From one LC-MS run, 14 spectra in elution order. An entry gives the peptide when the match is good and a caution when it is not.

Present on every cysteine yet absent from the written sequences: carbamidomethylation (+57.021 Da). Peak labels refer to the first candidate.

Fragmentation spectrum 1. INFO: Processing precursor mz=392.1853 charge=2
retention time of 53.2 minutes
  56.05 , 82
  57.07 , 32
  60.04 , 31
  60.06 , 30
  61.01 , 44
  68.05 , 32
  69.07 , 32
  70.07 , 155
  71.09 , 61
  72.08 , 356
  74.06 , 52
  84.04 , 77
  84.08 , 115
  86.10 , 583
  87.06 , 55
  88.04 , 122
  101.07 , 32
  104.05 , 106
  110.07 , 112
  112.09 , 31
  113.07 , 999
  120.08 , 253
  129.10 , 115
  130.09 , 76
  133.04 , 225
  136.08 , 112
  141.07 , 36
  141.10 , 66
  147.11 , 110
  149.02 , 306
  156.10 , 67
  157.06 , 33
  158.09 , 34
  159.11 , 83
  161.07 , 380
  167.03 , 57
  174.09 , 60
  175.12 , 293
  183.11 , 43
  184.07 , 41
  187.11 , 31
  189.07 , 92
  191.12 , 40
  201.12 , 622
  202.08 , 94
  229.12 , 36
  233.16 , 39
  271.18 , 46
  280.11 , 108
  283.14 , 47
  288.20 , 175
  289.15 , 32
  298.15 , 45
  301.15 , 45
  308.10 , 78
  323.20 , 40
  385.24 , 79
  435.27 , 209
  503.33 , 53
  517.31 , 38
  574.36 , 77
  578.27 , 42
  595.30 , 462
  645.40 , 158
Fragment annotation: no ion series assigned
Potential peptides: unknown

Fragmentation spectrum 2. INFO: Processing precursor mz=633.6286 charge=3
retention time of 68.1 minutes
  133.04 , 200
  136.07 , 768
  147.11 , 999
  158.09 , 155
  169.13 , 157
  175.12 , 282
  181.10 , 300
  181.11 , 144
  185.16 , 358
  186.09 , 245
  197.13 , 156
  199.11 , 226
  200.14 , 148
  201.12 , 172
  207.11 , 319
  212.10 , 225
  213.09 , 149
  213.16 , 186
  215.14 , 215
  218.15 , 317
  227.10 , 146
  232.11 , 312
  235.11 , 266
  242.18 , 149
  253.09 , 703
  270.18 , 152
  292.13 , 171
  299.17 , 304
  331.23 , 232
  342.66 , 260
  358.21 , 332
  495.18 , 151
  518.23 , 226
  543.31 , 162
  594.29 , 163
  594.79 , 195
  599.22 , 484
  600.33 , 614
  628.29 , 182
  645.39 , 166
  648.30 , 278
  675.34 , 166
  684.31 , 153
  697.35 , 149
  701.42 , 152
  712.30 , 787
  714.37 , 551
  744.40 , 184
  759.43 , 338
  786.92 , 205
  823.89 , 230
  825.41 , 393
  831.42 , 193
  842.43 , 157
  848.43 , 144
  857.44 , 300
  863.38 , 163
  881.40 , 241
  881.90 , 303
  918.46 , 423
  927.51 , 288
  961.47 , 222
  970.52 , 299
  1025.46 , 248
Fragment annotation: y1 = 147.11, y2 = 218.15, y3 = 331.23, y5 = 543.31, y6 = 600.33, y7 = 714.37, y8 = 842.43, y11^2+ = 594.29, b5 = 599.22, b6 = 712.30, y2-H2O = 200.14, y2-NH3 = 201.12, y7-NH3 = 697.35, y8-NH3 = 825.41, b6-CH4SO = 648.30, a6 = 684.31, y11^2+ isotope = 594.79
Potential peptides:
#1 GEM[Oxidation]HQIPTM[Oxidation]QNGPDLAK: confident
Elemental formula: C78H127N23O28S2 | Mass error: -1.2 ppm | Matched intensity: 34% | Bond coverage: 9 of 16 | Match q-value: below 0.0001 | Protein: Branched-chain-amino-acid aminotransferase (BCAT2, A0A671XD21)

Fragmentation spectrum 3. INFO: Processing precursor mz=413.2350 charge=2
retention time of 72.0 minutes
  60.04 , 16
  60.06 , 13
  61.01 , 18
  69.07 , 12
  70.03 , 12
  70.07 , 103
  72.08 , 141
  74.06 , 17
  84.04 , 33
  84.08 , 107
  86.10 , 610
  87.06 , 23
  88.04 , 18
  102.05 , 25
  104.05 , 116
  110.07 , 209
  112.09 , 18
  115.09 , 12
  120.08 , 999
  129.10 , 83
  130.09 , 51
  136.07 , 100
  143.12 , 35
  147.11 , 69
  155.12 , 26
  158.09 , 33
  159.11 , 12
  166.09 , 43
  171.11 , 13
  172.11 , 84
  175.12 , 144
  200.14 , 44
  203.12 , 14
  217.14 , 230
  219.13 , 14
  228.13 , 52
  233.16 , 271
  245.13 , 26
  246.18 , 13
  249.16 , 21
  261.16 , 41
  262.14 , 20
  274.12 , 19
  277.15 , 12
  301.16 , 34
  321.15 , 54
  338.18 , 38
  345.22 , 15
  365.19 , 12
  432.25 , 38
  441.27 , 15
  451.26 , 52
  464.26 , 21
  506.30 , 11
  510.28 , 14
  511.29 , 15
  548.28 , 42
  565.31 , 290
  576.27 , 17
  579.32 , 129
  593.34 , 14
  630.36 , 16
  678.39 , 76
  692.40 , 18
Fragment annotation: no ion series assigned
Potential peptides: no confident match

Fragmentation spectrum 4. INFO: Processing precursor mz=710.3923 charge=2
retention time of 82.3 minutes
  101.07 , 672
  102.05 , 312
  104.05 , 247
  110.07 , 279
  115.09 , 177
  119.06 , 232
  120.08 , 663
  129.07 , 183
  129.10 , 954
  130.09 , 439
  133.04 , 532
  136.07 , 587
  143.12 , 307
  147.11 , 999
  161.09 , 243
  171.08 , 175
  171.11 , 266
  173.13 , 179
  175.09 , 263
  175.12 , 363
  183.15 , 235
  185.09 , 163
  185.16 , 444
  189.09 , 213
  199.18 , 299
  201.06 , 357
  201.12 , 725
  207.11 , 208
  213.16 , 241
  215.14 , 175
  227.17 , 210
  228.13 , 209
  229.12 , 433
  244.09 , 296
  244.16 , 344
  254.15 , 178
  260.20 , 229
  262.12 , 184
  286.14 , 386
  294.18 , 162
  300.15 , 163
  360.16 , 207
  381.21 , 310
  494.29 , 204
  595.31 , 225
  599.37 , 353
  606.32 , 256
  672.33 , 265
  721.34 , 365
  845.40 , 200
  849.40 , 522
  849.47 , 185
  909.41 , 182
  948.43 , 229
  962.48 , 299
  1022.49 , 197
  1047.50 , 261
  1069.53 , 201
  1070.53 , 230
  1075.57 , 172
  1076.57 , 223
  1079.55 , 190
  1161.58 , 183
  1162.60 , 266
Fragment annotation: y1 = 147.11, y2 = 260.20, y5 = 599.37, y7 = 849.47, y9 = 1079.55, b2 = 213.16, y1-H2O = 129.10, y1-NH3 = 130.09, y10-H2O^2+ = 595.31, a2 = 185.16, Imm-Q = 101.07, Imm-E = 102.05, Imm-Y = 136.07
Potential peptides:
#1 LVQTEYSPELLK: confident
Elemental formula: C65H106N14O21 | Mass error: +3.1 ppm | Matched intensity: 30% | Bond coverage: 6 of 11 | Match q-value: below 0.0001 | Protein: RING-type E3 ubiquitin transferase (pias4a, A0A671WN21)

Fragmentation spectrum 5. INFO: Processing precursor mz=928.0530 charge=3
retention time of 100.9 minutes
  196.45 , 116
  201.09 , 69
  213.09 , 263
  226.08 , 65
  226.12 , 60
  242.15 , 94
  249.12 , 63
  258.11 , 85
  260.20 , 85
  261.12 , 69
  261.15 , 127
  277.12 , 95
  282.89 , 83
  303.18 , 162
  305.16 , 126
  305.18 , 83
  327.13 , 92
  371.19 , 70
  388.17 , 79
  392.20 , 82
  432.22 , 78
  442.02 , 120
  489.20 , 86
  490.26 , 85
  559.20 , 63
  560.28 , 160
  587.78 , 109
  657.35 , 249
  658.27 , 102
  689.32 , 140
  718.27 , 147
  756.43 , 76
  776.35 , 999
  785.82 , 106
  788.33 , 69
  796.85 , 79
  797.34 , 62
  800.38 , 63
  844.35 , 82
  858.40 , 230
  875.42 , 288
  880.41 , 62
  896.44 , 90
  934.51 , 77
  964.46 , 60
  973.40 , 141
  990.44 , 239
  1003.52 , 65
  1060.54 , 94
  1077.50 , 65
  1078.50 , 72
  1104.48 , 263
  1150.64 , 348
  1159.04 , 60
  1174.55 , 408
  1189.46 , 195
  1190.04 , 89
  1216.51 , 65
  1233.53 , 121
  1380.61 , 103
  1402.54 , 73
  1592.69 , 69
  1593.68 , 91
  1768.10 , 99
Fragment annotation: no ion series assigned
Potential peptides: none found

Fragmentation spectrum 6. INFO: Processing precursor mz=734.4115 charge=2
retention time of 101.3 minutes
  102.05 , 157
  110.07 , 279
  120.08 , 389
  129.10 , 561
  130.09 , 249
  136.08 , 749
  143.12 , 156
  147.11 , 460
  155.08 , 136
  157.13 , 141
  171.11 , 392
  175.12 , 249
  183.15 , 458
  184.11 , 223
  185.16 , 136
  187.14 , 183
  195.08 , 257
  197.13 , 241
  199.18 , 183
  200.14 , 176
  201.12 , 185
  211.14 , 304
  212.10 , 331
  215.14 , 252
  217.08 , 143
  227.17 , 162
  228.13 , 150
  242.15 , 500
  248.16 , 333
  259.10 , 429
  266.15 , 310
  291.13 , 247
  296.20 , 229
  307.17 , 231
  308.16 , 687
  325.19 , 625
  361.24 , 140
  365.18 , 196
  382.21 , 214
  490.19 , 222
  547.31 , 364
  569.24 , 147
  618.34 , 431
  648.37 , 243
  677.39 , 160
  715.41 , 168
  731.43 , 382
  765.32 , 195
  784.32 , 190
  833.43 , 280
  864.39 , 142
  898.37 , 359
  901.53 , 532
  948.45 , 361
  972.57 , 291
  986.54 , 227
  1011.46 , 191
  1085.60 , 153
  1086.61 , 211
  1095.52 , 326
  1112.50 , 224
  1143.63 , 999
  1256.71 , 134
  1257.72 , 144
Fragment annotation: y1 = 147.11, y2 = 248.16, y3 = 361.24, y5 = 547.31, y6 = 618.34, y7 = 731.43, y9 = 901.53, y10 = 972.57, y11 = 1086.61, y12 = 1143.63, y13 = 1256.71, y14^2+ = 677.39, b2 = 212.10, b3 = 325.19, b4 = 382.21, y1-H2O = 129.10, y1-NH3 = 130.09, b2-NH3 = 195.08, b3-H2O = 307.17, b3-NH3 = 308.16, b4-NH3 = 365.18, a2 = 184.11, internal-IG-CO = 143.12, internal-IG = 171.11, internal-PI-CO = 183.15, internal-IT-CO = 187.14, internal-IT-H2O = 197.13, internal-LL-CO = 199.18, internal-PI = 211.14, internal-IT = 215.14, internal-LL = 227.17, internal-AGL = 242.15, Imm-E = 102.05, y13 isotope = 1257.72
Potential peptides:
#1 NPIGNAGLLAGEITK: confident
Elemental formula: C64H110N18O21 | Mass error: -0.6 ppm | Matched intensity: 60% | Bond coverage: 12 of 14 | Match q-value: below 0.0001 | Protein: Very long-chain specific acyl-CoA dehydrogenase, mitochondrial (ACADVL, A0A671WET0)

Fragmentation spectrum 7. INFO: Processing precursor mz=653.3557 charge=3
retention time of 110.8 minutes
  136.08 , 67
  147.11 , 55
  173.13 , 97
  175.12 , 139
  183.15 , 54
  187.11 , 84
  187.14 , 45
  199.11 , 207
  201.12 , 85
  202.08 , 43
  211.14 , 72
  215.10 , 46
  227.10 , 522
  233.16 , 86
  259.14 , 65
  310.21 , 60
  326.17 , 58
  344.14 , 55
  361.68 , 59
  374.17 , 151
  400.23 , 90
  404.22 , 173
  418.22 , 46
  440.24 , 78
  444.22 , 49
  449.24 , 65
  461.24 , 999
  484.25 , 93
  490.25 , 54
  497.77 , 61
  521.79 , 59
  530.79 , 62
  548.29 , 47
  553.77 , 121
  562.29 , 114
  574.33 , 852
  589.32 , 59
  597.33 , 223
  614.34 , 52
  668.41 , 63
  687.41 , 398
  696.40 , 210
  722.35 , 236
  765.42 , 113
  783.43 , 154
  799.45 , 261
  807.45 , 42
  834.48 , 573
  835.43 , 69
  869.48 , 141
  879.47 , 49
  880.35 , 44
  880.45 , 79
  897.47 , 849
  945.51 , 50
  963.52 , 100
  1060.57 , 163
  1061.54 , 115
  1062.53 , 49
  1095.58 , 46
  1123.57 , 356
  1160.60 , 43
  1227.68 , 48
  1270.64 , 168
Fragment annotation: no ion series assigned
Potential peptides: no reliable match

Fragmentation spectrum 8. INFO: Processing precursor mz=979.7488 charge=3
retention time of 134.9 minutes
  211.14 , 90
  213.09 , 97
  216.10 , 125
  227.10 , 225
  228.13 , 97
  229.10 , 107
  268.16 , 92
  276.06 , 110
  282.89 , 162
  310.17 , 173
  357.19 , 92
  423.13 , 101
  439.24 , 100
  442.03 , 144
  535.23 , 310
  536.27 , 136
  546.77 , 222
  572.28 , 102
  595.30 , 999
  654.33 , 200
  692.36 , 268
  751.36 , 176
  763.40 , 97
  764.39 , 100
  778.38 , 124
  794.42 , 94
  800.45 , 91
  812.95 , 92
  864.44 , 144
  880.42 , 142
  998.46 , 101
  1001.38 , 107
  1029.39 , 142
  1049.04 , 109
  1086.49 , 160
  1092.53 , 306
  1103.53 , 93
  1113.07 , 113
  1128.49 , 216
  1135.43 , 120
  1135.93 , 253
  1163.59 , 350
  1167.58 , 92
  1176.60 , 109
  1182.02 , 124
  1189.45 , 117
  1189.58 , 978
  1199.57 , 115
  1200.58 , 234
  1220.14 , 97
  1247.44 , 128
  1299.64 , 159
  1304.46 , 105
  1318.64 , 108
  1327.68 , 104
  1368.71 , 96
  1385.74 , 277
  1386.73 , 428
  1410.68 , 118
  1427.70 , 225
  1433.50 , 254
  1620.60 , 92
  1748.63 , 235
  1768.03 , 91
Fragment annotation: y2 = 310.17, y4 = 536.27, y6 = 751.36, y7 = 864.44, y9 = 1092.53, y9^2+ = 546.77, y10 = 1189.58, y10^2+ = 595.30, y11 = 1318.64, b8 = 1001.38, b10 = 1247.44, b11 = 1304.46, b12 = 1433.50, b14 = 1748.63, b19-NH3^2+ = 1135.93, internal-PPMI = 439.24, internal-PPMITN = 654.33
Potential peptides:
#1 KPDDWDEDMDGEWEPPMITNPEYK: probable
Elemental formula: C129H181N29O46S2 | Mass error: +3.0 ppm | Matched intensity: 41% | Bond coverage: 11 of 23 | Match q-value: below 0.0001 | Protein: Calreticulin (LOC115592024, A0A671Y4D4)

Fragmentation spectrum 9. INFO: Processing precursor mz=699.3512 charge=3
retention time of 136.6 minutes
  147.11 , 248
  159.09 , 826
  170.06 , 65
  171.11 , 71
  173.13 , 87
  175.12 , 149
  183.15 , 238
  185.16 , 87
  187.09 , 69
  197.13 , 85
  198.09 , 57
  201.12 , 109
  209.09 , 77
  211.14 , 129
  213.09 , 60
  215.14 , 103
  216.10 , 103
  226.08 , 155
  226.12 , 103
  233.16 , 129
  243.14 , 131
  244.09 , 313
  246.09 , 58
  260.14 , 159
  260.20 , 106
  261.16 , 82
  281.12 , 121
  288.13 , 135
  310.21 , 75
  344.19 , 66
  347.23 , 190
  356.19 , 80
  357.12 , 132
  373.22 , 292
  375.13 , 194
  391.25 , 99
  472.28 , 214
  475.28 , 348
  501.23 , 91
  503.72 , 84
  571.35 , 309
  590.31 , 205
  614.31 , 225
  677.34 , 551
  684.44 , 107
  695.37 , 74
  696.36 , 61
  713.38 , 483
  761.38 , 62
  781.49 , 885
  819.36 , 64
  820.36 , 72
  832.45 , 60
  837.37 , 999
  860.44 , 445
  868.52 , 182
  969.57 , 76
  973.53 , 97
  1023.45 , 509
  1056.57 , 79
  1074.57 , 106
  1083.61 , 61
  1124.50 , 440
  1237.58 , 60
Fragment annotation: no ion series assigned
Potential peptides: no reliable match

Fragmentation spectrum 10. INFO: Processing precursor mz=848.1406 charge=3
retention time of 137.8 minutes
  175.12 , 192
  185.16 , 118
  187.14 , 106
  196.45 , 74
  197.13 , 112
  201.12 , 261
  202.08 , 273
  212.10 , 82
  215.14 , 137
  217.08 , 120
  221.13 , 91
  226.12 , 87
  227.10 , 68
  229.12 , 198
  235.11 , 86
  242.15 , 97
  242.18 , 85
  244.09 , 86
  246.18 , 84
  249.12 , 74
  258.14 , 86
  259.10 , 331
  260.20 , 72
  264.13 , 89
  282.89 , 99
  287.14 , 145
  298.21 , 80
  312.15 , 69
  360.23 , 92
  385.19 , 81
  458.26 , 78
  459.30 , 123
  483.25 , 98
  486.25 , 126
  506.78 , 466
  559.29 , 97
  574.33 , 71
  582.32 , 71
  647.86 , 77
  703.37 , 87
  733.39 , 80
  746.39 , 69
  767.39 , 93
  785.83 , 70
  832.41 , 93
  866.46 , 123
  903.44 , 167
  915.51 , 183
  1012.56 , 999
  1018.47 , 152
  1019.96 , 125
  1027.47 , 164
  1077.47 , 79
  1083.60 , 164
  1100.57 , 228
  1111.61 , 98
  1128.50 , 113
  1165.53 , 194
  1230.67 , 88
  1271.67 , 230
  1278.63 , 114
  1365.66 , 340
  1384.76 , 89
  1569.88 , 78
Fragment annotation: no ion series assigned
Potential peptides: no confident match
A peptide near this m/z would explain some peaks: VETGVLKPGMVVTFAPPQLTTEVK [z=3] - b2 = 229.12, y2 = 246.18, b5 = 486.25, y8 = 915.51, y9 = 1012.56, y10 = 1083.60, b11 = 1111.61, y11 = 1230.67

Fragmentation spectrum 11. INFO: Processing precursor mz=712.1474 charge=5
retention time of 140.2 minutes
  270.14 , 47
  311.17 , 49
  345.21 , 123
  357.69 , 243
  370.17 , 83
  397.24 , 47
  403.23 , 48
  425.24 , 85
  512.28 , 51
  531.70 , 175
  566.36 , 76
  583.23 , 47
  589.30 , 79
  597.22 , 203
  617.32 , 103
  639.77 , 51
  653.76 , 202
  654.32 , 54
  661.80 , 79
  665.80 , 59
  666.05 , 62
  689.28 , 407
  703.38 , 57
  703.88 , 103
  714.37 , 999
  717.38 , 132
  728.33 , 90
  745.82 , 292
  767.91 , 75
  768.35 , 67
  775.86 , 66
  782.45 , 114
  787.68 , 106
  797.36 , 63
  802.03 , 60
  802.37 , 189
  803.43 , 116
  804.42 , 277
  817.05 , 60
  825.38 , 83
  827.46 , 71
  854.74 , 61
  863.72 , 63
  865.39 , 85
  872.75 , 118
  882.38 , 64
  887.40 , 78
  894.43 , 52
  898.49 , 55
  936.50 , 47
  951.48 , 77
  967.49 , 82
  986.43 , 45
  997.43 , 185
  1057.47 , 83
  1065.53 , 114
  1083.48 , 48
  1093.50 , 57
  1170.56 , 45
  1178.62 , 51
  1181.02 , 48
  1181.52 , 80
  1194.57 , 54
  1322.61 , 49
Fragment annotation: y3 = 345.21, y6 = 617.32, y7 = 714.37, y7^2+ = 357.69, y8 = 827.46, y9 = 898.49, b8^2+ = 531.70, b9^2+ = 597.22, b10^2+ = 653.76, b11^2+ = 689.28, b12^2+ = 745.82, b13^2+ = 802.37, b14^2+ = 882.38, b19^2+ = 1181.02, b19^3+ = 787.68, y5-H2O = 512.28, b16-NH3^2+ = 986.43, internal-PSAN = 370.17, b19^2+ isotope = 1181.52
Potential peptides:
#1 DRYNTHCDMIALLCKPENELNAAIPSANPTK: probable
Elemental formula: C150H242N44O50S3 | Mass error: +2.7 ppm | Matched intensity: 50% | Bond coverage: 13 of 30 | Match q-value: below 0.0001 | Protein: Programmed cell death 6-interacting protein (pdcd6ip, A0A671U1Q6)

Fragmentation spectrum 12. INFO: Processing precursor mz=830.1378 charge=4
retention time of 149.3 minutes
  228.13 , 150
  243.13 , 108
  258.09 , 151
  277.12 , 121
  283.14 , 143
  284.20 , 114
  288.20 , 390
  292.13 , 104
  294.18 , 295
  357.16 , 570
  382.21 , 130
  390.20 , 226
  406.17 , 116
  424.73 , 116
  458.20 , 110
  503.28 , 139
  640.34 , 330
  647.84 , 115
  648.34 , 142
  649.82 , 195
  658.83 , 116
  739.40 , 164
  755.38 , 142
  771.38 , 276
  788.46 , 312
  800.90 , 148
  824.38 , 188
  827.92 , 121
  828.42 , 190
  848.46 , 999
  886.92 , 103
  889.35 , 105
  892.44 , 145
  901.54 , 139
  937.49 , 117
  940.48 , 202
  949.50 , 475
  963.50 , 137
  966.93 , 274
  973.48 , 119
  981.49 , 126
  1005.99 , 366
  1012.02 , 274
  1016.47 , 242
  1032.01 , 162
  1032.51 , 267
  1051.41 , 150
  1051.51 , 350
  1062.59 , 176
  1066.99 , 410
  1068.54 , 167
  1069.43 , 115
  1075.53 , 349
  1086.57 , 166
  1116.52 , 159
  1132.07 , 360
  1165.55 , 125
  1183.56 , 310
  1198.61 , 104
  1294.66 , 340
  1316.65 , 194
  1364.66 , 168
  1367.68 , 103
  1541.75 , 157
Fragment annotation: no ion series assigned
Potential peptides: no reliable match

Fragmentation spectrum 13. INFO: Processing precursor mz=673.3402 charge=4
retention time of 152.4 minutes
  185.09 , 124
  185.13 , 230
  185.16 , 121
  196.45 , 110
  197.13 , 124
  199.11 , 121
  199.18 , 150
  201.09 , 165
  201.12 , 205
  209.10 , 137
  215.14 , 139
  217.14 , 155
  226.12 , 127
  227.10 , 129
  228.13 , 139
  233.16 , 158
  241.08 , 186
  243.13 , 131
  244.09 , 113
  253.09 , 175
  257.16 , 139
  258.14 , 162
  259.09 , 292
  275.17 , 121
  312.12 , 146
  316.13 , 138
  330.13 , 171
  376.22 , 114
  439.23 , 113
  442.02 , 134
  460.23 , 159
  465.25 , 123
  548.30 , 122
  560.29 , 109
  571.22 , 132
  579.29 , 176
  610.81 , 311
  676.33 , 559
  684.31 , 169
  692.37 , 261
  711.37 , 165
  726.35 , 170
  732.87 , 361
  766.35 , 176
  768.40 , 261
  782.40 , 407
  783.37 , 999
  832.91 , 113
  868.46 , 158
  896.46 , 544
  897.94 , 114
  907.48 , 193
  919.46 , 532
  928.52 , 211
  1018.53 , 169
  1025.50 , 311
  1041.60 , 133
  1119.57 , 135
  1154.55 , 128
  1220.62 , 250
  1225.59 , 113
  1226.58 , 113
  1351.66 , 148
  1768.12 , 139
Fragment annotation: no ion series assigned
Potential peptides: unassigned

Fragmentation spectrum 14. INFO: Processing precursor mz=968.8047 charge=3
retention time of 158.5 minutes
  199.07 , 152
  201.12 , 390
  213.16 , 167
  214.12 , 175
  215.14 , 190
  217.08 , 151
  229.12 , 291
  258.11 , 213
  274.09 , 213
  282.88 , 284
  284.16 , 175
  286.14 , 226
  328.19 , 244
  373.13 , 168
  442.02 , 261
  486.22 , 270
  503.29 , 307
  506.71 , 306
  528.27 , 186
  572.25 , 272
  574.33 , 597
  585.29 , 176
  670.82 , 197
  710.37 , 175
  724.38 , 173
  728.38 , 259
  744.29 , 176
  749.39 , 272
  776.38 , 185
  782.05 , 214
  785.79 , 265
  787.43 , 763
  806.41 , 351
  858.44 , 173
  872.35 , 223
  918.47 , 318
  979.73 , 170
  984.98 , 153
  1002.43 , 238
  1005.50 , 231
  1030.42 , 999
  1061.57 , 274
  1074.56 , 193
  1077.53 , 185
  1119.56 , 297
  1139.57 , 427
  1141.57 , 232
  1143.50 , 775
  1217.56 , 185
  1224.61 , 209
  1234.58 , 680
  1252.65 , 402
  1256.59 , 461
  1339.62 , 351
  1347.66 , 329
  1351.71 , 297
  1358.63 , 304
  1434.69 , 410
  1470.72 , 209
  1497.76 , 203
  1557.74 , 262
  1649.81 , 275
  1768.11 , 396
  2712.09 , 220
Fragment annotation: no ion series assigned
Potential peptides: no reliable match

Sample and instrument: The specimen is from Sparus aurata. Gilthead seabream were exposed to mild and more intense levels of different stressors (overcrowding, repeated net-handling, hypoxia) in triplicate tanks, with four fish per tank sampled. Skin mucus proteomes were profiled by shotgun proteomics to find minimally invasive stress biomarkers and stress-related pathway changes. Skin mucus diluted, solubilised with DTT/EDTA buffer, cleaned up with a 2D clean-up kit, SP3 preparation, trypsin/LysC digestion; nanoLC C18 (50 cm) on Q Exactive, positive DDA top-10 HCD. Sample conditions: material: skin mucus; treatment: hypoxia. Peptides were produced with trypsin as the protease. Acquired on Q Exactive.